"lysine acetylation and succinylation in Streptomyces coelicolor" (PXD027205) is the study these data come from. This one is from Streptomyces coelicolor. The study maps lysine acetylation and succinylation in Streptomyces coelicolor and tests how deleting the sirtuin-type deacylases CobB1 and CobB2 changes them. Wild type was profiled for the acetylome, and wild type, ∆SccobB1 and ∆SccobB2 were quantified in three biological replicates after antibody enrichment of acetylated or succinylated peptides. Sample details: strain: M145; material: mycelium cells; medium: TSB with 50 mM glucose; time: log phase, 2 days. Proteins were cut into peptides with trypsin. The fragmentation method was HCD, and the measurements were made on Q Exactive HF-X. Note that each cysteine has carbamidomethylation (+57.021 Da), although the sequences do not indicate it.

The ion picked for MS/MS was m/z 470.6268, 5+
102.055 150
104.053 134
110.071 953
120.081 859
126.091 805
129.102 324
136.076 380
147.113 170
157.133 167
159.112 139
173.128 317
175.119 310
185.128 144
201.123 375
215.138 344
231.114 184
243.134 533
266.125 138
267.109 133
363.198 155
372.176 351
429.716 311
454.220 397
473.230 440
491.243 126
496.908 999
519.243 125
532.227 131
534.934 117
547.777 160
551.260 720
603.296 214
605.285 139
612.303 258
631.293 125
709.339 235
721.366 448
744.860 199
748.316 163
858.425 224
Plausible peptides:
#1 IEEFNDLAGHEHVHK[Acetyl]GMTSR (0.99)
Calculated mass: 2348.0968 Da; Error: +0.4 ppm; Protein: Adenylosuccinate lyase (purB, Q8CK34); Position in protein: 89-108; Protein's organism: Streptomyces coelicolor; Observed mass: 2348.098 Da; Order not shown by the fragments: I1-E2, N5-D6, H12-V13, G16-M17, T18-S19
Annotation: imm. E at 102.055 | imm. M at 104.053 | imm. H at 110.071 | imm. F at 120.081 | imm. K(ac)-NH3 at 126.091 | int(LA-CO) at 157.133 | y1 at 175.119 | int(LA) at 185.128 | a2 at 215.138 | b2 at 243.134 | int(AGH) at 266.125 | int(HE) at 267.109 | y3 at 363.198 | b3 at 372.176 | y7²⁺ at 429.716 | y11³⁺ at 454.220 | y12³⁺ at 473.230 | y13³⁺ at 496.908 | b4 at 519.243 | y9²⁺ at 547.777 | y5 at 551.260 | y10-H2O²⁺ at 603.296 | y10²⁺ at 612.303 | y12²⁺ at 709.339 | y6 at 721.366 | y13²⁺ at 744.860 | b6 at 748.316 | y7 at 858.425